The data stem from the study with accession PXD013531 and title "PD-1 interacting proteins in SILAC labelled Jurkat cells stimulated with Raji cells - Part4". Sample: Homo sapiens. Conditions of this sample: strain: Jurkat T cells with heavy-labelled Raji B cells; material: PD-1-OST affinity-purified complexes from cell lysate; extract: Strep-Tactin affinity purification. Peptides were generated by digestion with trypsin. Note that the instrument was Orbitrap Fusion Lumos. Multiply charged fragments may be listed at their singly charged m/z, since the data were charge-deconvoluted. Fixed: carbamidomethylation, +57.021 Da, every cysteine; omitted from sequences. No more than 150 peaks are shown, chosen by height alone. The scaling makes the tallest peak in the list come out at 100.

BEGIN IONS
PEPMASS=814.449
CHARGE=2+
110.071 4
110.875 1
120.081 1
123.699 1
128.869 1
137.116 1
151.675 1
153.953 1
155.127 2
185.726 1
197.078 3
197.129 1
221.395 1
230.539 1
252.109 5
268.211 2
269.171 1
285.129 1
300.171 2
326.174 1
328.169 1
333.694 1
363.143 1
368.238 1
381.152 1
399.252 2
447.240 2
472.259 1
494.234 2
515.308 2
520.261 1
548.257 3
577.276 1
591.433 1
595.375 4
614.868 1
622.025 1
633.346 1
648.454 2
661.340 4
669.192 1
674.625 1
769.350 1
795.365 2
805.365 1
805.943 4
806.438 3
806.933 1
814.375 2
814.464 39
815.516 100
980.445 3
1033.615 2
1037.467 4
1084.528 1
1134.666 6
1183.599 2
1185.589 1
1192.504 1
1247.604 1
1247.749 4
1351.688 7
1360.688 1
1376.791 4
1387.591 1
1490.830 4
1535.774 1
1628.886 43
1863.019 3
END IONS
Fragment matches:
mz,ion
155.127,y1 +K[+8.0142]
268.211,y2 +L
591.433,y5 +PLI
648.454,y6 +G
1033.615,y10
1134.666,y11 +T
1247.749,y12 +L
1376.791,y13 +E
1490.830,y14 +N
252.109,b2 +HN
381.152,b3 +E
494.234,b4 +L
980.445,b9
1037.467,b10 +G
1247.604,b12 +PL
1360.688,b13 +I
137.116,y1-18
363.143,b3-18
577.276,b5-18
805.943,precursor-17^2
110.071,imm H
806.438,precursor-17^2 iso1
806.933,precursor-17^2 iso2
Likeliest peptide: HNELTGDNVGPLILK[+8.0142]
How sure: almost certain, 99%
Formula: C65[13C]6H118N18[15N]2O23 | Matched intensity: 19% | Bond coverage: 10 of 14 | From protein: CDGSH iron-sulfur domain-containing protein 2 (CISD2, Q8N5K1) | Protein's organism: Homo sapiens | Observed mass: 1626.883 Da | Stretches of unproven order: G6-V9, P11-L12